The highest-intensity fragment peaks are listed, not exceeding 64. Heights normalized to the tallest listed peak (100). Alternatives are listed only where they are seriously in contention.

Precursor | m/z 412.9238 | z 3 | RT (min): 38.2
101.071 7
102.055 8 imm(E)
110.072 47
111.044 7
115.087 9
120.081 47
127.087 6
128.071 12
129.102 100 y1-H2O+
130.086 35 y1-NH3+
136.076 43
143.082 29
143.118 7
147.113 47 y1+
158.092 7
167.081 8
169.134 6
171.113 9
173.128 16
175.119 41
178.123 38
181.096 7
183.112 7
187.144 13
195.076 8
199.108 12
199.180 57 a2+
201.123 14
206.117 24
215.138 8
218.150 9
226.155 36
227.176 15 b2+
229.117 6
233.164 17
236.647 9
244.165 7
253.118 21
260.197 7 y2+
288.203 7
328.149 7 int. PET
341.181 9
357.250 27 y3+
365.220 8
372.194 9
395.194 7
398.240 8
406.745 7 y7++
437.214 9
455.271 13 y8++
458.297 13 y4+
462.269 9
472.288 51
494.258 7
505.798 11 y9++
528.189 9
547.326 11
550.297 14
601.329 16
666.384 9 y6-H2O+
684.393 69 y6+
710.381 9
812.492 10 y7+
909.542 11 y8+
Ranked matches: {"ILTPKPETPLK": "99%"}
Calculated monoisotopic mass: 1235.7489 Da
Share of listed intensity explained: 38%
Cleavages seen: 8 of 10
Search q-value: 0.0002
Protein: Protein slender lobes (sle, Q8INM3)
Position in protein: 528-538
Organism: Drosophila melanogaster
Residues the ladder does not order: P6-E7

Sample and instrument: In terms of species, the sample is from Drosophila melanogaster. Digest: trypsin. Peptides were fragmented with HCD and the spectra were recorded on Q Exactive.